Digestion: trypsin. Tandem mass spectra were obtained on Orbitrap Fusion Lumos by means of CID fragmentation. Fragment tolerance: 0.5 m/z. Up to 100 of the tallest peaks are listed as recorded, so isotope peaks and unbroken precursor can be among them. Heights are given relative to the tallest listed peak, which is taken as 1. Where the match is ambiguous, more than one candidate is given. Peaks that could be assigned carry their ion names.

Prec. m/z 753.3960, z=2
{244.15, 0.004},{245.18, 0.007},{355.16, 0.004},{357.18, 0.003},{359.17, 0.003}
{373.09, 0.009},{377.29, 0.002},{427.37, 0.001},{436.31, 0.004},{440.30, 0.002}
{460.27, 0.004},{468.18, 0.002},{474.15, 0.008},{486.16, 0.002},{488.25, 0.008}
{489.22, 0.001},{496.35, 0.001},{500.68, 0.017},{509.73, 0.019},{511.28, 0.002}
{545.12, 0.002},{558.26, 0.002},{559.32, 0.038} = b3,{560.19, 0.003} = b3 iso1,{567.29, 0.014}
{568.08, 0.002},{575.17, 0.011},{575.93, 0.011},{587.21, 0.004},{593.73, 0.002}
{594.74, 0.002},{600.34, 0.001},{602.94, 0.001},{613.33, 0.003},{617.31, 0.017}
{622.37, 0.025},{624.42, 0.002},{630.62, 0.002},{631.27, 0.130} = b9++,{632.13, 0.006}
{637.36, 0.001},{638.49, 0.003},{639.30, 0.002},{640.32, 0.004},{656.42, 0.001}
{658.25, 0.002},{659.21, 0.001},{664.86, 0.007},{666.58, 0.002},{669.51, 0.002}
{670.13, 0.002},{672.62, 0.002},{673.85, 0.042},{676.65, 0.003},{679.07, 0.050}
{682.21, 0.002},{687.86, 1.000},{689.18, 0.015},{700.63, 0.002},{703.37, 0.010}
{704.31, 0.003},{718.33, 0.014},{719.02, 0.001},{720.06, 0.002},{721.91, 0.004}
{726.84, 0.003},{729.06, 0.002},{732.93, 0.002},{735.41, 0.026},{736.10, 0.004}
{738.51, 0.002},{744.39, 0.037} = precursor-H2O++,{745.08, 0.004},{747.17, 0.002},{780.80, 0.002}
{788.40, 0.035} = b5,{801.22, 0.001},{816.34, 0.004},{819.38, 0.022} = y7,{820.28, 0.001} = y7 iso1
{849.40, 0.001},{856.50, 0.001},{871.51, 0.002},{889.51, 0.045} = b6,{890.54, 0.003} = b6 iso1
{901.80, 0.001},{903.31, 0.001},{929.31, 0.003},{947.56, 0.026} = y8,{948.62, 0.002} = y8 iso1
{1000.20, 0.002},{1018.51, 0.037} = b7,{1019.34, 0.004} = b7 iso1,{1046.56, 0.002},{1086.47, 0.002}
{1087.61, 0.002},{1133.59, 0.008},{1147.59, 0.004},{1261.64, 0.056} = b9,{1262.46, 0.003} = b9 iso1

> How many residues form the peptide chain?
Residue count: 11.

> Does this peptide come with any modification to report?
Yes, list a TMT 6/10/11-plex tag on the N-terminus.

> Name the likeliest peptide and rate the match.
[+229.1629]-ETVQTTEDQIL
ID confidence: almost certain, 99%

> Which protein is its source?
Vinculin (Vcl, P85972), residues 60 to 70.

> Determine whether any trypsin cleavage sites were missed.
No missed sites.

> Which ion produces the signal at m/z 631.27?
m/z 631.27 = b9++; the first 9 residues (ETVQTTEDQ), charge 2+.